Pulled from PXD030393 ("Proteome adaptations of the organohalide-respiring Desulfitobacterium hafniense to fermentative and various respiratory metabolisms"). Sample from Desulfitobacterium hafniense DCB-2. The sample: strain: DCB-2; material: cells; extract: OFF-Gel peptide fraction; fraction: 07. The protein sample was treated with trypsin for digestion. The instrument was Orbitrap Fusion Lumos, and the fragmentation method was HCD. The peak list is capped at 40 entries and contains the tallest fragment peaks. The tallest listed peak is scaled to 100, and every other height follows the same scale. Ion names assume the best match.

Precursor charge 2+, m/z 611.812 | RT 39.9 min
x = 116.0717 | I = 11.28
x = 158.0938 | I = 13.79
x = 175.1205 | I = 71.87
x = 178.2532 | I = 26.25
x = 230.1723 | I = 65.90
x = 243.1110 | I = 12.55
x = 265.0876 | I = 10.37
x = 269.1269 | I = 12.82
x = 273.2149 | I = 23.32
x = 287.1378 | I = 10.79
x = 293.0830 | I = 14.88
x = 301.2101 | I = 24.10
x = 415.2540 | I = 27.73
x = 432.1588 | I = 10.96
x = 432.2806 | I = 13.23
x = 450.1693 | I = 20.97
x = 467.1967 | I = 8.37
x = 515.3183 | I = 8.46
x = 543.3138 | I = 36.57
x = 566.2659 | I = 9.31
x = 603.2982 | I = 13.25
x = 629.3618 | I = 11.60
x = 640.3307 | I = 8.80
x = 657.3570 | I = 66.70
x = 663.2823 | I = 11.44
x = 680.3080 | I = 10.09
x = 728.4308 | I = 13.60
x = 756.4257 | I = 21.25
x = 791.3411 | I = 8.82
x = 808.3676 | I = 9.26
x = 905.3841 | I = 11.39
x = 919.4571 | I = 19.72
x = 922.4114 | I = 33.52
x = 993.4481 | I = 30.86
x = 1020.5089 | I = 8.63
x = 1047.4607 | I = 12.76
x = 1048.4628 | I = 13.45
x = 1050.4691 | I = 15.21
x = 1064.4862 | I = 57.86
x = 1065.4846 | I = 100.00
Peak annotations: 158.0938 y1-NH3; 175.1205 y1; 230.1723 tag ion; 243.1110 internal-NQ; 265.0876 internal-M[+31.9898]E-CO; 273.2149 a1; 287.1378 y2-NH3; 293.0830 internal-M[+31.9898]E; 301.2101 b1; 415.2540 b2; 450.1693 y3-NH3; 467.1967 y3; 515.3183 a3; 543.3138 b3; 566.2659 y4; 603.2982 precursor-NH3++; 629.3618 a4; 640.3307 b4-NH3; 657.3570 b4; 663.2823 y5-NH3; 680.3080 y5; 728.4308 a5; 756.4257 b5; 791.3411 y6-NH3; 808.3676 y6; 905.3841 y7-NH3; 919.4571 b6; 922.4114 y7
Top hit: [+229.1629]-ANQNVM[+31.9898]ER, probability 90%
Modifications: a TMT 6/10/11-plex tag on the N-terminus and dioxidation on M6
Calculated monoisotopic mass: 1221.5975 Da
Explained intensity: 66%
Cleavages seen: 7 of 7
Protein match: Large ribosomal subunit assembly factor BipA (bipA, B8FWE0)
Precursor neutral mass: 1221.609 Da
Order not fixed by the main ion series: none